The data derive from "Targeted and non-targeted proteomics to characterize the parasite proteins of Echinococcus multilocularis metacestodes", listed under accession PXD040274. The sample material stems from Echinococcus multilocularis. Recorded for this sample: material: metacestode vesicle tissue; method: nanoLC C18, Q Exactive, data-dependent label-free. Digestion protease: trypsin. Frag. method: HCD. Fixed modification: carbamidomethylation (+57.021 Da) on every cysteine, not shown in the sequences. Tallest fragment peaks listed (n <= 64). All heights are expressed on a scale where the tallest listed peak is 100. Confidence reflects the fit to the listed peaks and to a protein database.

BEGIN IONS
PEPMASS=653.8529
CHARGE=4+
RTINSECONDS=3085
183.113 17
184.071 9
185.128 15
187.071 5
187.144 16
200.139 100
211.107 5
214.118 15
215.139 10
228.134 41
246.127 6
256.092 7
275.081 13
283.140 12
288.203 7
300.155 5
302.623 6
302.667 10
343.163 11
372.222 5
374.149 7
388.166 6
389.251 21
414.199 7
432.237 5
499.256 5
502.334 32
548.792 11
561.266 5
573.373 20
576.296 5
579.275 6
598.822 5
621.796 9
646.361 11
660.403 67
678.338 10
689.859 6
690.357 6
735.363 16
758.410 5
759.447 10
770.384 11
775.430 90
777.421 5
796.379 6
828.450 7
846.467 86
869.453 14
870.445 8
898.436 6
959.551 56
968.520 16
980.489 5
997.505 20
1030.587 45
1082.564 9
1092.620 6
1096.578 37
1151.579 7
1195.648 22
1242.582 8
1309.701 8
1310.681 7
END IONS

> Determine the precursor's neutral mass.
By the relation M = (m/z − 1.00728) × 4, M is 2611.382 Da.

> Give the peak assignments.
288.203 y2 +LR; 389.251 y3 +T; 502.334 y4 +I; 573.373 y5 +A; 660.403 y6 +S; 775.430 y7 +D; 846.467 y8 +A; 959.551 y9 +L; 1030.587 y10 +A; 228.134 b2 +NL; 343.163 b3 +D; 414.199 b4 +A; 561.266 b5 +F; 898.436 b8 +ISH; 997.505 b9 +V; 499.256 b9++; 1096.578 b10 +V; 548.792 b10++; 1195.648 b11 +V; 735.363 b13++ +NC; 372.222 y3-NH3; 758.410 y7-NH3; 828.450 y8-H2O; 211.107 b2-NH3; 980.489 b9-NH3; 200.139 a2; 870.445 a8; 185.128 internal-LA; 187.071 internal-DA; 187.144 internal-IT-CO; 214.118 internal-VN; 215.139 internal-IT; 275.081 internal-NC; 300.155 internal-LDA; 374.149 internal-VNC; 388.166 internal-NCL

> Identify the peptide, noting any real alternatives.
* NLDAFISHVVVNCLALADSAITLR - firm, 99%